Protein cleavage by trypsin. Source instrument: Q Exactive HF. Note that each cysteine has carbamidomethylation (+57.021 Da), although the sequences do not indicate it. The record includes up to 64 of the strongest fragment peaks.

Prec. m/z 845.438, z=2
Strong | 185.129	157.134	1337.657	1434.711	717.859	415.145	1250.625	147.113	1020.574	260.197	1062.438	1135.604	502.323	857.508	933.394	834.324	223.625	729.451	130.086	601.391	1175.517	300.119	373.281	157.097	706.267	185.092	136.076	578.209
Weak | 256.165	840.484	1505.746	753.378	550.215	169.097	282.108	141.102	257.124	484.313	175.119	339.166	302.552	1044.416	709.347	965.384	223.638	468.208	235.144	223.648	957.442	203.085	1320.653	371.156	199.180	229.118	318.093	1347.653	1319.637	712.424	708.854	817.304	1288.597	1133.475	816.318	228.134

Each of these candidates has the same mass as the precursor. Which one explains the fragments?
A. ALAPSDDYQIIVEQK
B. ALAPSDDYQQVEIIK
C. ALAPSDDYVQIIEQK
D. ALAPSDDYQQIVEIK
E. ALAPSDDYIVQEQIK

Select B (ALAPSDDYQQVEIIK). The b and y ion matches total 13 for A, 17 for B, 12 for C, 15 for D and 13 for E.

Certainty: 0.99
Ion assignments: 130.09: y1-NH3, 136.08: immonium Y, 141.10: AP-CO internal, 147.11: y1, 157.10: PS-CO internal, 157.13: a2, 169.10: AP internal, 185.09: PS internal, 185.13: b2, 228.13: QV internal, 229.12: VE internal, 256.17: b3, 257.12: QQ internal, 260.20: y2, 282.11: PSD-H2O internal, 300.12: PSD internal, 318.09: SDD internal, 371.16: APSD internal, 373.28: y3, 415.15: PSDD internal, 484.31: y4-H2O, 502.32: y4, 578.21: PSDDY internal, 601.39: y5, 706.27: PSDDYQ internal, 708.85: y12-H2O 2+, 709.35: y12-NH3 2+, 712.42: y6-NH3, 717.86: y12 2+, 729.45: y6, 753.38: y13 2+, 840.48: y7-NH3, 857.51: y7, 1020.57: y8, 1135.60: y9, 1250.63: y10, 1319.64: y11-H2O, 1337.66: y11, 1434.71: y12, 1505.75: y13